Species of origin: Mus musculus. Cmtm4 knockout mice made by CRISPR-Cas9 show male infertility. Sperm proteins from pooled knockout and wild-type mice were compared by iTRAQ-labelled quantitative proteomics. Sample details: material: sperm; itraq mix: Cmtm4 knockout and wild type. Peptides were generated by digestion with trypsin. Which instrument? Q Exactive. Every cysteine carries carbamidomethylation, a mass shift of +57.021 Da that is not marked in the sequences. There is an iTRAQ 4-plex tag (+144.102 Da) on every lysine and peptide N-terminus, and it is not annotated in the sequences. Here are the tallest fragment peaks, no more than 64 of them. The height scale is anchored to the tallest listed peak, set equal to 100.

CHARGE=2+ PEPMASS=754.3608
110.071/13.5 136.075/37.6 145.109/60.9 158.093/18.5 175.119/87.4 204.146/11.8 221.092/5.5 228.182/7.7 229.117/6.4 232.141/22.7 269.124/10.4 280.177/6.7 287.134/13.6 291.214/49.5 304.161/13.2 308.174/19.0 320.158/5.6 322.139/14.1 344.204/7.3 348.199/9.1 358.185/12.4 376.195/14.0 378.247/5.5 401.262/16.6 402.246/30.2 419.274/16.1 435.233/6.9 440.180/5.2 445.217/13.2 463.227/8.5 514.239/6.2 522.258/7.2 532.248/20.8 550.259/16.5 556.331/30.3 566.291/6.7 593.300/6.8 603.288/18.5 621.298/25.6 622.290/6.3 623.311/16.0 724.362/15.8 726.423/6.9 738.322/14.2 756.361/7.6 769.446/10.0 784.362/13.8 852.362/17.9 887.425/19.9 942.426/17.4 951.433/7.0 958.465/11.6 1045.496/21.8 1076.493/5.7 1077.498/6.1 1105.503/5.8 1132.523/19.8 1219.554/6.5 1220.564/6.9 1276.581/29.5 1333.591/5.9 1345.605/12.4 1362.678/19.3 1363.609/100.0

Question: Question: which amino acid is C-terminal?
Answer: It is arginine (R).

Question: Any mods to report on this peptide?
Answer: No modification to report.

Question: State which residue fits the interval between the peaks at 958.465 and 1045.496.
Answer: A gap of 87.031 fits serine (S), residue mass 87.032.

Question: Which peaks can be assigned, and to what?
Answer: 136.075 = imm Y; 145.109 = intact tag; 158.093 = y1-NH3; 175.119 = y1; 204.146 = a1; 221.092 = internal GY; 229.117 = internal VE; 232.141 = b1; 287.134 = y2-NH3; 304.161 = y2; 320.158 = internal GYV; 322.139 = internal SAY; 348.199 = a3; 358.185 = b3-H2O; 376.195 = b3; 435.233 = a4; 445.217 = b4-H2O; 463.227 = b4; 514.239 = y9-H2O 2+; 532.248 = b5-H2O; 550.259 = b5; 566.291 = y4; 593.300 = a6; 603.288 = b6-H2O; 621.298 = b6; 623.311 = y5; 724.362 = y6; 756.361 = a7; 784.362 = b7; 887.425 = y7; 942.426 = b9; 958.465 = y8; 1045.496 = y9; 1077.498 = a10; 1105.503 = b10; 1132.523 = y10; 1219.554 = y11; 1220.564 = y11 isotope; 1276.581 = y12; 1333.591 = b12

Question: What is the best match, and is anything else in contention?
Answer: SGSSSAYTGYVER
Certainty: almost certain, 99%
Close rivals: nothing close

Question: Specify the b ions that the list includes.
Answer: b1, b3, b4, b5, b6, b7, b9, b10 and b12.

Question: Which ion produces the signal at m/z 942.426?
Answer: The peak at m/z 942.426 is assigned to b9, which represents the first 9 residues (SGSSSAYTG), charge 1+.

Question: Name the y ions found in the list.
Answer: y1, y2, y4, y5, y6, y7, y8, y9, y10, y11 and y12.